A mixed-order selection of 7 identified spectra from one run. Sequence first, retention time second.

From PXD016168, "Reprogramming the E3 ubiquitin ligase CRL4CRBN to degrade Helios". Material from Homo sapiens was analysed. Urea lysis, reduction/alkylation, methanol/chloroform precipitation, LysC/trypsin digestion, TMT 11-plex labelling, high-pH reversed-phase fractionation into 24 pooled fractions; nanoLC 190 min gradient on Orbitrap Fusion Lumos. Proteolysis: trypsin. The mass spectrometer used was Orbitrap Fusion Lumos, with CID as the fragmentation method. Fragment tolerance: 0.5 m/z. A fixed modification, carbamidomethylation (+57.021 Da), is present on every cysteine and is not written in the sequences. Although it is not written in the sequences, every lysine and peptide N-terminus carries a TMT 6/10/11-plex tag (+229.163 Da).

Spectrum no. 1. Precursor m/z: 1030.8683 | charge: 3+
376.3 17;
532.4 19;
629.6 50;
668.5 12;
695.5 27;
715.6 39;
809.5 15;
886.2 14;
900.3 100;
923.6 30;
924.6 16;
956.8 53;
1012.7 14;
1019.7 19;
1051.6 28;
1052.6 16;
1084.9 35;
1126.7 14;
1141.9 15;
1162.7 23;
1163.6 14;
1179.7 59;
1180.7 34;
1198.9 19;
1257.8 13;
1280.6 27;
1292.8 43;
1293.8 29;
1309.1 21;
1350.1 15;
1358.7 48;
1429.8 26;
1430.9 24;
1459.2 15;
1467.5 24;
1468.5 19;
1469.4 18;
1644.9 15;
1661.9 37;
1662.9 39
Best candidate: PNLNSTGVNMMSSVHLQQNNYGVK [almost certain]
Fragment assignments:
376.3	y1
532.4	y3
695.5	y4
809.5	y5
923.6	y6
1051.6	y7
1179.7	y8
1292.8	y9
1429.8	y10
715.6	y10^2
668.5	b4
1012.7	b8
1126.7	b9
1257.8	b10
629.6	b10^2
1661.9	b14
900.3	b15^2
956.8	b16^2
1084.9	b18^2
1141.9	b19^2
1198.9	b20^2
1280.6	b21^2
1309.1	b22^2
1162.7	y8-NH3
1644.9	b14-NH3
924.6	y6+i
1052.6	y7+i
1163.6	y8-NH3+i
1180.7	y8+i
1293.8	y9+i
1430.9	y10+i
1662.9	b14+i
Eluted at 136.3 min

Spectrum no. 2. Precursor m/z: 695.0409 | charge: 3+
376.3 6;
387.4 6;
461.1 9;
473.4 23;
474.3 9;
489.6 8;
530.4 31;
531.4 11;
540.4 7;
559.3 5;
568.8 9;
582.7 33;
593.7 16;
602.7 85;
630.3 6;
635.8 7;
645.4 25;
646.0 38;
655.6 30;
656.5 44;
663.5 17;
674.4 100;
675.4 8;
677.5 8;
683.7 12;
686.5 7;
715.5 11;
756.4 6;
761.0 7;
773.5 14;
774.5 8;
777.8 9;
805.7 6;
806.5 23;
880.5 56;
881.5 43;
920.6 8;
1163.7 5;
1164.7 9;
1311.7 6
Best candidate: PNVDPQPWFQDGPK [almost certain]
Fragment assignments:
376.3	y1
473.4	y2
530.4	y3
645.4	y4
773.5	y5
387.4	y5^2
920.6	y6
461.1	y6^2
602.7	y8^2
540.4	b3
880.5	b6
489.6	b7^2
1163.7	b8
582.7	b8^2
777.8	b11^2
756.4	y5-NH3
655.6	b4 or b9^2
474.3	y2+i
531.4	y3+i
774.5	y5+i
Eluted at 137.6 min

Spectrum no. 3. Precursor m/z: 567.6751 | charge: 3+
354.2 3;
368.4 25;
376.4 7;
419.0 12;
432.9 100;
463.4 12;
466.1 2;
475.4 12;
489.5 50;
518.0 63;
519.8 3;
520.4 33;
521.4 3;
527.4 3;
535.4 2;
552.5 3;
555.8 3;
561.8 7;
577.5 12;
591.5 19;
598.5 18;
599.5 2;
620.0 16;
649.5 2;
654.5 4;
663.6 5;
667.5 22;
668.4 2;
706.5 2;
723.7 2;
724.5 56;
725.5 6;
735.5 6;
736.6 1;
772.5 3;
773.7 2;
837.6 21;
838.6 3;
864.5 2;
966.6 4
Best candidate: ALLAHEIGFGSK [almost certain]
Fragment assignments:
376.4	y1
463.4	y2
520.4	y3
667.5	y4
724.5	y5
837.6	y6
966.6	y7
552.5	y8^2
527.4	b3
598.5	b4
735.5	b5
368.4	b5^2
864.5	b6
432.9	b6^2
489.5	b7^2
518.0	b8^2
591.5	b9^2
620.0	b10^2
663.6	b11^2
654.5	b11-H2O^2
561.8	prec-H2O^3
521.4	y3+i
599.5	b4+i
668.4	y4+i
725.5	y5+i
736.6	b5+i
838.6	y6+i
Eluted at 115.3 min

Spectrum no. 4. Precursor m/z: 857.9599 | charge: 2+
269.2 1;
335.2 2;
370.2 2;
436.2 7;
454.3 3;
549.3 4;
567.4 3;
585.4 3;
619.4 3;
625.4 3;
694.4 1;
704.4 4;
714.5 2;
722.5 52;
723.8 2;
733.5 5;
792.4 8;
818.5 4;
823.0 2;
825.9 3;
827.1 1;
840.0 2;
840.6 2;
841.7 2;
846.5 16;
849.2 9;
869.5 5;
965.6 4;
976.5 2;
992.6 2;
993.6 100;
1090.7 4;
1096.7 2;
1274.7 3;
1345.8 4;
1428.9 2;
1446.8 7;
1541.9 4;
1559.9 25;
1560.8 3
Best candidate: NFQNIFPPSATLH [almost certain]
Fragment assignments:
269.2	y2
370.2	y3
625.4	y6
722.5	y7
869.5	y8
1096.7	y10
619.4	b3
733.5	b4
846.5	b5
993.6	b6
1090.7	b7
1274.7	b9
1345.8	b10
1446.8	b11
1559.9	b12
704.4	y7-H2O
976.5	b6-NH3
1428.9	b11-H2O
1541.9	b12-H2O
818.5	a5
849.2	prec-H2O^2
1560.8	b12+i
Eluted at 152.2 min

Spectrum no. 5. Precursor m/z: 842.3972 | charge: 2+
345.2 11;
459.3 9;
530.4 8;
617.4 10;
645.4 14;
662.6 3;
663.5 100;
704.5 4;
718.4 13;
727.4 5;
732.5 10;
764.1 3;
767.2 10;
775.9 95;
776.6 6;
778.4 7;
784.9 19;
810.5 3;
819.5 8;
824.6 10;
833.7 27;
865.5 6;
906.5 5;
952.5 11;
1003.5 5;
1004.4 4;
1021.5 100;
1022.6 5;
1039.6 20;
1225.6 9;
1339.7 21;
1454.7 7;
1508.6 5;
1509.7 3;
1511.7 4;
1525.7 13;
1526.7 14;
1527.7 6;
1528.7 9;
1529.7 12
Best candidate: DNWSSSDGKDD [almost certain]
Fragment assignments:
663.5	y4
778.4	y5
865.5	y6
952.5	y7
1039.6	y8
1225.6	y9
1339.7	y10
345.2	b1
459.3	b2
645.4	b3
732.5	b4
819.5	b5
906.5	b6
1021.5	b7
718.4	b9^2
775.9	b10^2
1003.5	b7-H2O
617.4	a3
704.5	a4
833.7	prec-H2O^2
Eluted at 31.2 min

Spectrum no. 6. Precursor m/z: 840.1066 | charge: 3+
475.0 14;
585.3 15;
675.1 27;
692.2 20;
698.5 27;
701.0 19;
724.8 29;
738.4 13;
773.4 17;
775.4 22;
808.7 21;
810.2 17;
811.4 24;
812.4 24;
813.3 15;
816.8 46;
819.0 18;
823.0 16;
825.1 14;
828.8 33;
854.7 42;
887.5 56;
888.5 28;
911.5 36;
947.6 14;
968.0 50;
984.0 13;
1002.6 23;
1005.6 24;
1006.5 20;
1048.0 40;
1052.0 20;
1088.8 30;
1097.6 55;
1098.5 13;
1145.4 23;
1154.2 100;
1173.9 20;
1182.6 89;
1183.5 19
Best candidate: ISSQQNPNSNTLGHILCVIGH [almost certain]
Fragment assignments:
585.3	y5
698.5	y6
811.4	y7
475.0	y8^2
1005.6	y9
816.8	y15^2
1088.8	y20^2
773.4	b5
887.5	b6
701.0	b11^2
854.7	b14^2
968.0	b16^2
1048.0	b17^2
888.5	b6+i
Eluted at 161.2 min

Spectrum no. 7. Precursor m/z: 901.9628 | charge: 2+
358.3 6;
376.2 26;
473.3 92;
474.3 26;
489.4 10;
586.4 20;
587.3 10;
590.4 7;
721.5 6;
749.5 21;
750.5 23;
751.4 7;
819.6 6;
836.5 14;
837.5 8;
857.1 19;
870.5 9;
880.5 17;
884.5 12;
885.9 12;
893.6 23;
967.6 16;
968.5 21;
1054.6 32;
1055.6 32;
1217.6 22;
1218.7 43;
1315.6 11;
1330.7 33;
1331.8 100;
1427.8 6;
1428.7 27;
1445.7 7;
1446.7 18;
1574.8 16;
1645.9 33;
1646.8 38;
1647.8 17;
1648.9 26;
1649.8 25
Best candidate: GADIYSGCCTLK [almost certain]
Fragment assignments:
376.2	y1
489.4	y2
590.4	y3
750.5	y4
967.6	y6
1054.6	y7
1217.6	y8
1330.7	y9
1445.7	y10
358.3	b2
473.3	b3
586.4	b4
749.5	b5
836.5	b6
1428.7	y10-NH3
819.6	b6-NH3
721.5	a5
474.3	b3+i
751.4	y4+i
837.5	b6+i
Eluted at 74.4 min